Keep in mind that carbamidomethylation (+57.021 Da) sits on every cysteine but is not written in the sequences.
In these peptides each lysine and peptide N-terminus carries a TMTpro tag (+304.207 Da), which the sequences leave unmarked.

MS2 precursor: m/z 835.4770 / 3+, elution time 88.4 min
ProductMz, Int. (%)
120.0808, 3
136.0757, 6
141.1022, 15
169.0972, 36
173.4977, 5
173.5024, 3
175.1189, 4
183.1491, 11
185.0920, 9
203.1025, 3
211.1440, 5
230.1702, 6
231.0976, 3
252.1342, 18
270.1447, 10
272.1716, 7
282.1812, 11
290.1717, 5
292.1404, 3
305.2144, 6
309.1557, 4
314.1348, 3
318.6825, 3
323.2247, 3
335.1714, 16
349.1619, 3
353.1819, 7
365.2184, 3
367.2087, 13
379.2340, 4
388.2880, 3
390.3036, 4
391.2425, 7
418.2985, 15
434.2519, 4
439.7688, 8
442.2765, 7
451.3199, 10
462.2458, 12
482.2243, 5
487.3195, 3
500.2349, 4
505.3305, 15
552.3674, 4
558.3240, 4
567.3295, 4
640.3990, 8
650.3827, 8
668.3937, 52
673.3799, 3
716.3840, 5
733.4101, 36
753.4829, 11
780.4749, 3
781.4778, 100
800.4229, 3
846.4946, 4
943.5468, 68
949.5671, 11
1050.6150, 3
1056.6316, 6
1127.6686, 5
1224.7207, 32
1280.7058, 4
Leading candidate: LSYLPATTEPALPIPGHGLPR
Match probability: 99%
Modifications: only the fixed ones
Elemental formula: C110[13C]7H187N27[15N]2O31
Calculated monoisotopic mass: 2503.4123 Da
Precursor error: -1.3 ppm
Matched intensity: 85%
Protein: sphingosine kinase (Sphk2, A6JB73)
Position in protein: 341-361
Protein's organism: Rattus norvegicus
Measured neutral mass: 2503.409 Da
Stretches of unproven order: P5-A6, T8-E9, G18-L19
Interpreted peaks:
175.12,y1
272.17,y2
442.28,y4
290.17,y5^2
318.68,y6^2
733.41,y7
367.21,y7^2
846.49,y8
943.55,y9
1056.63,y10
1127.67,y11
1224.72,y12
418.30,b1
505.33,b2
668.39,b3
781.48,b4
949.57,b6
1050.62,b7
1280.71,b9
716.38,y7-NH3
487.32,b2-H2O
650.38,b3-H2O
390.30,a1
640.40,a3
753.48,a4
141.10,int. PA-CO
169.10,int. PA
183.15,int. LP-CO
185.09,int. TT-H2O
203.10,int. TT
211.14,int. LP
231.10,int. TE
252.13,int. PAT-H2O
270.14,int. PAT
282.18,int. LPA
292.14,int. PGH
349.16,int. PGHG
365.22,int. PIPG
379.23,int. PALP
462.25,int. PGHGL
500.23,int. PATTE
136.08,imm. Y
305.21,cleaved tag

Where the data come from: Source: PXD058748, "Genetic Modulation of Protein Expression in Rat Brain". Taxon: Rattus norvegicus. Conditions of this sample: material: whole brain. Digestion enzyme: trypsin. Mass spectrometer Orbitrap Fusion, fragmentation HCD.